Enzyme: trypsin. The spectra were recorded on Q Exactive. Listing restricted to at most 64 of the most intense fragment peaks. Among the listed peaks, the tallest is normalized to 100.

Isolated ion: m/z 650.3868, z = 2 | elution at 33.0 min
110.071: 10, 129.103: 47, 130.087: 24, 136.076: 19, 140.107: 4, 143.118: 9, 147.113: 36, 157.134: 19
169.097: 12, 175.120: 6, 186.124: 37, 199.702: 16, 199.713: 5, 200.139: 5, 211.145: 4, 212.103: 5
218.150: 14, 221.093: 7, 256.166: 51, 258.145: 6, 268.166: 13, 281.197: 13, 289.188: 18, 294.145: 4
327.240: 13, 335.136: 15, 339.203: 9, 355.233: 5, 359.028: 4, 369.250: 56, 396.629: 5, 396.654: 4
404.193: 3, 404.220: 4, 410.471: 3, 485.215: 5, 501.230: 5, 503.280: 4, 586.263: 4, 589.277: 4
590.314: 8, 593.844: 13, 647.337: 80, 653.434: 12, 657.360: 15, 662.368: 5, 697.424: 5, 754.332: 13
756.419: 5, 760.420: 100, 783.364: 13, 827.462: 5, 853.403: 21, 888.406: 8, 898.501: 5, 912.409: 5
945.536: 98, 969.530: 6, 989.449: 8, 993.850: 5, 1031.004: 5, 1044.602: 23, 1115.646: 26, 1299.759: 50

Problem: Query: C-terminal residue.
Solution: K, lysine.

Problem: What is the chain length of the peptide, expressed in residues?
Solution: It contains 13 residues.

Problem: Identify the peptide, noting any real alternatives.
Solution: LAAVK[Carbamidomethyl]IGSVDAAK [probable, 90%]

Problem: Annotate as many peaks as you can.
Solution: y1-H2O+ at 129.103 | y1-NH3+ at 130.087 | y1+ at 147.113 | a2+ at 157.134 | y2-H2O+ at 200.139 | y2+ at 218.150 | b3+ at 256.166 | internal IGS at 258.145 | y3+ at 289.188 | a4+ at 327.240 | b4+ at 355.233 | y5+ at 503.280 | y6+ at 590.314 | y12++ at 593.844 | y7+ at 647.337 | b6+ at 653.434 | y8+ at 760.420 | y9+ at 945.536 | y10+ at 1044.602 | y11+ at 1115.646 | prec+ at 1299.759

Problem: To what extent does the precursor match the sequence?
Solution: The error is +2.5 ppm relative to the theoretical m/z of 650.3852.

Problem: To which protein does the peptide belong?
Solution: Desulfoferrodoxin (dfx, A0A0B7GX85, Treponema phagedenis), residues 35 to 47.

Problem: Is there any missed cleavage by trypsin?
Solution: No, none.

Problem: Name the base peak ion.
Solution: mz=760.420; ion=y8+; description=the last 8 residues (IGSVDAAK), charge 1+